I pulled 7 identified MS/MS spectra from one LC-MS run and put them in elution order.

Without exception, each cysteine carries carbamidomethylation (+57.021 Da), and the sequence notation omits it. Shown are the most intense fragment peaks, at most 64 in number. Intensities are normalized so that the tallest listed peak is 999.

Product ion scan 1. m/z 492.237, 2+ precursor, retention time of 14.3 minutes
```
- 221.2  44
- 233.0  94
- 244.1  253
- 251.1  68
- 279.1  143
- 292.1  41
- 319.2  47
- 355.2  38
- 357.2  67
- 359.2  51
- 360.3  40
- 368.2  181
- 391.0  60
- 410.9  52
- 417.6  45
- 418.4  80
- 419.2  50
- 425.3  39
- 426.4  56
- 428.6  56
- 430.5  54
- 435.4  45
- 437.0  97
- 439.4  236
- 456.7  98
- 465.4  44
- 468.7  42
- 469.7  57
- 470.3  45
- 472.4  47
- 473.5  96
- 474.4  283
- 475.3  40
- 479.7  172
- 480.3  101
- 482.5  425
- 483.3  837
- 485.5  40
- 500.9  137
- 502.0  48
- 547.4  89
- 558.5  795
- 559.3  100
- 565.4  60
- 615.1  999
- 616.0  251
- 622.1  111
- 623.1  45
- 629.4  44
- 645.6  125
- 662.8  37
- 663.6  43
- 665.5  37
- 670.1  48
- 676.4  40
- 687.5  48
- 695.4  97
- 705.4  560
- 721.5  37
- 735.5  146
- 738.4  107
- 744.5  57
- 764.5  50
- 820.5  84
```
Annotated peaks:
- 251.1: a(2)
- 279.1: b(2)
- 319.2: y(3)
- 418.4: y(4)
- 437.0: b(4)
- 483.3: p-H2O++
- 547.4: y(5)
- 665.5: b(6)
- 705.4: y(7)
- 820.5: y(8)
Peptide call: YDGTEVTAK, 0.95
Mods: none; Chemical formula: C42H66N10O17; Cleavage: one end was not made by the enzyme

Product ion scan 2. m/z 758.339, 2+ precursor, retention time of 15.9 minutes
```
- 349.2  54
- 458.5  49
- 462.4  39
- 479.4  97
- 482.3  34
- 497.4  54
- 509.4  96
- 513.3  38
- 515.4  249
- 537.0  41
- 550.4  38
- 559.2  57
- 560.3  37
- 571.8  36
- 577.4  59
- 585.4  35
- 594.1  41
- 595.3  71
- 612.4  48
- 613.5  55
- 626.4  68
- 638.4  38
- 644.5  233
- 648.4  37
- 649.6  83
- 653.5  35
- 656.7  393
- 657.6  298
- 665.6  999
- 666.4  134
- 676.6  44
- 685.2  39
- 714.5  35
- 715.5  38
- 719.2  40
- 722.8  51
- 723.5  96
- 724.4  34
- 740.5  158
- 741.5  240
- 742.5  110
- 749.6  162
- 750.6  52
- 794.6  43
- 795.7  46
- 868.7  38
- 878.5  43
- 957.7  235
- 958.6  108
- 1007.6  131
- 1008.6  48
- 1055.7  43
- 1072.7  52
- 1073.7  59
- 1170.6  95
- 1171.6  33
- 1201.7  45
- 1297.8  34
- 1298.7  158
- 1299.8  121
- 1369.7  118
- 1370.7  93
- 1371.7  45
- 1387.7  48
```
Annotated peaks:
- 479.4: y(7)++
- 509.4: y(4)
- 537.0: y(8)++
- 559.2: b(5)
- 638.4: y(5)
- 656.7: y(10)-H2O++
- 665.6: y(10)++
- 749.6: p-H2O++
- 794.6: y(6)
- 878.5: b(7)
- 957.7: y(7)
- 958.6: y(7) isotope
- 1007.6: b(8)
- 1008.6: b(8) isotope
- 1055.7: y(8)-NH3
- 1072.7: y(8)
- 1170.6: b(9)
- 1171.6: b(9) isotope
- 1201.7: y(9)
- 1298.7: b(10)
- 1299.8: b(10) isotope
- 1369.7: b(11)
- 1370.7: b(11) isotope
Peptide call: ADQEDYRQ[Deamidated]YQAK, 0.95
Mods: deamidation on Q8; Chemical formula: C64H94N18O25

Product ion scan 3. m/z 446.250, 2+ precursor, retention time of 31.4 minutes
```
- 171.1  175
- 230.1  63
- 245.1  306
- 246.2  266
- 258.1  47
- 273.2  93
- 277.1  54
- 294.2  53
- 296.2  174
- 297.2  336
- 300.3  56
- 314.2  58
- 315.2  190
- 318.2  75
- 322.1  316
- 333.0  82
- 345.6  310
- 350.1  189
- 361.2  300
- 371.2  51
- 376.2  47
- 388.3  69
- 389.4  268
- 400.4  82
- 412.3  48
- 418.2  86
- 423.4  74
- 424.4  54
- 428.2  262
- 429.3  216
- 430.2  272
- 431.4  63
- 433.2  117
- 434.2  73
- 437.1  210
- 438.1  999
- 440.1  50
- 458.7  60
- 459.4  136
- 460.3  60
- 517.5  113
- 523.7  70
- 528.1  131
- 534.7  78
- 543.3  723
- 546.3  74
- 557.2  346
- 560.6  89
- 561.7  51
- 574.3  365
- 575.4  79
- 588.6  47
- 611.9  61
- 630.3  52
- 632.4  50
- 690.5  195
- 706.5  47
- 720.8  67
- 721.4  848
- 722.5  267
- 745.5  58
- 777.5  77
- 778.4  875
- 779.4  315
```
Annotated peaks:
- 171.1: b(2)
- 230.1: y(4)++
- 300.3: b(3)-H2O
- 318.2: b(3)
- 361.2: y(6)++
- 371.2: y(3)-NH3
- 388.3: y(3)
- 433.2: b(4)
- 459.4: y(4)
- 574.3: y(5)
- 575.4: y(5) isotope
- 632.4: b(6)
- 721.4: y(6)
- 722.5: y(6) isotope
- 745.5: b(7)
- 778.4: y(7)
- 779.4: y(7) isotope
Peptide call: IGFDAQLK, 0.99
Mods: none; Chemical formula: C41H66N10O12; Cleavage: one end was not made by the enzyme

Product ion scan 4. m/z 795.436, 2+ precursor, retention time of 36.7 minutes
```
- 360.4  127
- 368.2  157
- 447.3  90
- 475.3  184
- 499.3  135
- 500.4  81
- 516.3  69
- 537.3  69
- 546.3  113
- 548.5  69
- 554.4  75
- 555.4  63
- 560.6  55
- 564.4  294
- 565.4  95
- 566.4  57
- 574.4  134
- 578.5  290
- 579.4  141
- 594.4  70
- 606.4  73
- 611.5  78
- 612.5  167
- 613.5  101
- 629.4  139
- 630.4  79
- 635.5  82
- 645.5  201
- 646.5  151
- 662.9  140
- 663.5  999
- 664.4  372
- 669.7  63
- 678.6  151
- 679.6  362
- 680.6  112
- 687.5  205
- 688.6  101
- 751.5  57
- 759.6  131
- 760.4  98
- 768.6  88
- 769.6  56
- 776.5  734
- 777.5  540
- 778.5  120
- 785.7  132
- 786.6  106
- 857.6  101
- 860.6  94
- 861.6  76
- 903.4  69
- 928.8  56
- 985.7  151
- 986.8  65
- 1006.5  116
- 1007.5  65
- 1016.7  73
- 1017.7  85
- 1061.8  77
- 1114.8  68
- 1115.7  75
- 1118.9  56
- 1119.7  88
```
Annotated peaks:
- 360.4: y(3)
- 475.3: y(4)
- 574.4: y(5)
- 678.6: y(13)++
- 687.5: y(6)
- 688.6: y(6) isotope
- 768.6: y(7)-H2O
- 776.5: a(8)
- 857.6: y(8)
- 928.8: y(9)
- 985.7: y(10)
- 986.8: y(10) isotope
- 1016.7: b(10)
- 1114.8: y(11)
- 1115.7: b(11)
Peptide call: SFLQEGAAVIVN[Deamidated]GRK, 0.95
Mods: deamidation on N12; Chemical formula: C70H116N20O22

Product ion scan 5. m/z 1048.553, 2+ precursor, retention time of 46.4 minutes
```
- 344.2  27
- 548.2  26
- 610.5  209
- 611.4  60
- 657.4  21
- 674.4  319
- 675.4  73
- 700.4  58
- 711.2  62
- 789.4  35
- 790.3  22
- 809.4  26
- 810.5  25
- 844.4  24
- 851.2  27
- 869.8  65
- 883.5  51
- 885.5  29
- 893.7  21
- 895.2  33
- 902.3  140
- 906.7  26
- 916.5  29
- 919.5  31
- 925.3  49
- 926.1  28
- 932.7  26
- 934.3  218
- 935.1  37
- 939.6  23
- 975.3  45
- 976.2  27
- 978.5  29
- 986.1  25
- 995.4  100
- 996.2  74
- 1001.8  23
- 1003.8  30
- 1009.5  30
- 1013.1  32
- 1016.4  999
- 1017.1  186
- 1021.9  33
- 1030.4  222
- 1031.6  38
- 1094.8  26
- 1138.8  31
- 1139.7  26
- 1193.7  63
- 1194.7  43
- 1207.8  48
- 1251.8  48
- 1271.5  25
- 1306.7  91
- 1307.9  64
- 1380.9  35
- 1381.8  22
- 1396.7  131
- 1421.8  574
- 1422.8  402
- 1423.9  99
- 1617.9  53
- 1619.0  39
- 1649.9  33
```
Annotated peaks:
- 657.4: y(6)-NH3
- 674.4: y(6)
- 675.4: y(6) isotope
- 789.4: y(7)
- 790.3: y(7) isotope
- 934.3: y(16)++
- 978.5: b(8)-NH3
- 995.4: b(8)
- 1001.8: y(9)
- 1306.7: b(11)
- 1307.9: b(11) isotope
- 1421.8: b(12)
- 1422.8: b(12) isotope
- 1617.9: b(14)
- 1619.0: b(14) isotope
Peptide call: IDEYGFNRVIVDPVM[Oxidation]IAK picked at isotope +1, 0.98
Mods: oxidation on M15; Chemical formula: C95H151N23O28S

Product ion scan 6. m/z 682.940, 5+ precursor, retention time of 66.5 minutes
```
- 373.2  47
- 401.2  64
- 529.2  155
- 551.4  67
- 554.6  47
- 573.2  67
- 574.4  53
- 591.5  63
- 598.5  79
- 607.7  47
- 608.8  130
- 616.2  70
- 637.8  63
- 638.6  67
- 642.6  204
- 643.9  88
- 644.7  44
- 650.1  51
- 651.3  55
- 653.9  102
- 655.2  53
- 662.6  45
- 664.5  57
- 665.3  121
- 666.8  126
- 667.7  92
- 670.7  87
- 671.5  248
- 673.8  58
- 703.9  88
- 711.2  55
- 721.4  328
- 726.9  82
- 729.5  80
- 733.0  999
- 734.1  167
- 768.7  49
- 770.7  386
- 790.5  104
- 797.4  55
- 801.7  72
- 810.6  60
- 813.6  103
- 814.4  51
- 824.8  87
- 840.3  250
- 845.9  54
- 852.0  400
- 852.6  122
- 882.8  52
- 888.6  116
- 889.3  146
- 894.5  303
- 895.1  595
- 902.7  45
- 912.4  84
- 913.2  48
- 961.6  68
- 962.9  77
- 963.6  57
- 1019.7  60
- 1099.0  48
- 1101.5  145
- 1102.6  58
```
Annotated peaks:
- 401.2: b(4)
- 529.2: b(5)
- 608.8: y(16)+++
- 616.2: b(6)
- 642.6: y(17)+++
- 703.9: y(19)+++
- 729.5: b(7)
- 733.0: y(20)+++
- 770.7: y(21)+++
- 790.5: y(14)++
- 813.6: y(22)+++
- 894.5: y(24)+++
- 912.4: y(16)++
- 1019.7: y(18)++
- 1101.5: b(10)
- 1102.6: b(10) isotope
Peptide call: ATDLQSIQDEISALTDEIDGISNRTEFN[Deamidated]GKK picked at isotope +1, 0.90
Mods: deamidation on N28; Chemical formula: C143H233N39O57

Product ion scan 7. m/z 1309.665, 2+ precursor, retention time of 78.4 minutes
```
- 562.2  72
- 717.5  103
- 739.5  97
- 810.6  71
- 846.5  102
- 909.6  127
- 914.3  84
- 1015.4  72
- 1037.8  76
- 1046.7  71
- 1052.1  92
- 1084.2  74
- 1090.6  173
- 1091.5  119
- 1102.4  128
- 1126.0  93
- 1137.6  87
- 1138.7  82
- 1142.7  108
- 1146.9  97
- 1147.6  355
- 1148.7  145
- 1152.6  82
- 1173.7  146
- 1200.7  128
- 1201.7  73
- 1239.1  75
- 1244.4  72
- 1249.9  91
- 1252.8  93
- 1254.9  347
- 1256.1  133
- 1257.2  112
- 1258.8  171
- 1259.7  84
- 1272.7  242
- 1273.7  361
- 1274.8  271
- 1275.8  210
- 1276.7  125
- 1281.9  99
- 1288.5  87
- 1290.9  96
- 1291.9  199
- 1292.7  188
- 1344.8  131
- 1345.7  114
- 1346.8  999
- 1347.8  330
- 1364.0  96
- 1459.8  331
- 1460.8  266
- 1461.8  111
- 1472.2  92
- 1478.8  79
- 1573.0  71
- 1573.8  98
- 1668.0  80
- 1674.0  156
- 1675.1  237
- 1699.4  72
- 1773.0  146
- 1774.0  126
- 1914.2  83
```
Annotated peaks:
- 717.5: y(6) or b(8)
- 846.5: y(7) or b(9)
- 1046.7: b(11)
- 1090.6: y(9)
- 1091.5: y(9) isotope
- 1147.6: y(10)
- 1148.7: y(10) isotope
- 1200.7: y(23)-H2O++
- 1254.9: b(13)-H2O
- 1272.7: b(13)
- 1346.8: y(12)
- 1347.8: y(12) isotope
- 1459.8: y(13)
- 1460.8: y(13) isotope
- 1573.0: y(14)
- 1674.0: y(15)
- 1773.0: y(16) or b(18)
Peptide call: SLAVSTGTEVTLIAQGEDEQEALEK, 0.90
Mods: none; Chemical formula: C110H184N28O45; Cleavage: one end was not made by the enzyme

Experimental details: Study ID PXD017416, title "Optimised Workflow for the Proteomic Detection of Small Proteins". The sample was taken from Bacillus subtilis subsp. subtilis str. 168. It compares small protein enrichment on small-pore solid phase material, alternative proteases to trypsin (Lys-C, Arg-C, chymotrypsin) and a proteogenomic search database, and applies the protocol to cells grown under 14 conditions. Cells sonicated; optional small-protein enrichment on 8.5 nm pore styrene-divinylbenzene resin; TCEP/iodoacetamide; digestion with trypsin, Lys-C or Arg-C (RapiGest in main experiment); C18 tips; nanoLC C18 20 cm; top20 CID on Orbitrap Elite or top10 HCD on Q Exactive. Proteolysis was carried out with trypsin. Peptides were fragmented with CID. MS2 resolution: low (0.5 m/z tolerance).